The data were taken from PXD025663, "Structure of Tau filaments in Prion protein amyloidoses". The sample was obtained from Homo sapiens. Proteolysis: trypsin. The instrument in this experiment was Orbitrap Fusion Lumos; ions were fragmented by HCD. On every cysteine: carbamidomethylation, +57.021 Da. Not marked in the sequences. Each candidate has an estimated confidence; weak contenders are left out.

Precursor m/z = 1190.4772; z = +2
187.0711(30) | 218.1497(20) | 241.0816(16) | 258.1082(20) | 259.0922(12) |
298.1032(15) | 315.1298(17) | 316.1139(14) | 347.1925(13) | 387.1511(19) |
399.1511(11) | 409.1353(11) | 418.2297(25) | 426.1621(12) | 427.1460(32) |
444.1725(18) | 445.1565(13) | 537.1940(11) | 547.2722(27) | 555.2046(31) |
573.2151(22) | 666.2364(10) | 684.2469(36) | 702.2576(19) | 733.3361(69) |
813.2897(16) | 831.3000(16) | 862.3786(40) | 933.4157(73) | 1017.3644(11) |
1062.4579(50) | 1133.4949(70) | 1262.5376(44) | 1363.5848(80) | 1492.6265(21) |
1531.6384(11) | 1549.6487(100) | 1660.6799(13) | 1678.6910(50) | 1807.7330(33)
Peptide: EEGEQEEGETEAEAEGEEAEAK (confident)
Monoisotopic mass: 2378.9357 Da
Precursor error: +1.7 ppm
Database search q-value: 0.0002
Protein's organism: Homo sapiens
Residues the ladder does not order: G16-E17, A21-K22
Fragment annotation:
m/z 218.1497: y2
m/z 347.1925: y3
m/z 418.2297: y4
m/z 547.2722: y5
m/z 733.3361: y7
m/z 862.3786: y8
m/z 933.4157: y9
m/z 1062.4579: y10
m/z 1133.4949: y11
m/z 1262.5376: y12
m/z 1363.5848: y13
m/z 1492.6265: y14
m/z 1549.6487: y15
m/z 1678.6910: y16
m/z 1807.7330: y17
m/z 259.0922: b2
m/z 316.1139: b3
m/z 445.1565: b4
m/z 573.2151: b5
m/z 702.2576: b6
m/z 831.3000: b7
m/z 1017.3644: b9
m/z 1531.6384: y15-H2O
m/z 1660.6799: y16-H2O
m/z 241.0816: b2-H2O
m/z 298.1032: b3-H2O
m/z 427.1460: b4-H2O
m/z 555.2046: b5-H2O
m/z 684.2469: b6-H2O
m/z 813.2897: b7-H2O
m/z 187.0711: EG internal
m/z 258.1082: EQ internal
m/z 315.1298: GEQ internal
m/z 387.1511: EQE internal
m/z 444.1725: EGEQ internal